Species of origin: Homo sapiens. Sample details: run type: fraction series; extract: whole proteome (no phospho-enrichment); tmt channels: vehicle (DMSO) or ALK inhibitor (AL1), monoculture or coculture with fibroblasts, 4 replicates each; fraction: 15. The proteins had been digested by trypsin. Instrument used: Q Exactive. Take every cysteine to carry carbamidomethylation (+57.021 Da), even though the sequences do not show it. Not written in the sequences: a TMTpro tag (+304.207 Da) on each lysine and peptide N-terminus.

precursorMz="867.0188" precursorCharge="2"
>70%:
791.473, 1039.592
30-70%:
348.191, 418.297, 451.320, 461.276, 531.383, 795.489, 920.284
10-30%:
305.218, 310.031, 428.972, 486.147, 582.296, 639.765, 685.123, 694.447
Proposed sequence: LLYTFPGWK 0.99
Mods: only the fixed ones
Formula: C74[13C]14H131N13[15N]4O18
Matched intensity: 60%
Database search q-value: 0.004
From protein: WD repeat-containing protein 36 (WDR36, Q8NI36)
Protein positions: 183-191
Order not fixed by the main ion series: P6-W8
Annotated peaks: b1 = 418.297, y1 = 451.320, b2 = 531.383, b3 = 694.447, y4 = 791.473, b4 = 795.489, y6 = 1039.592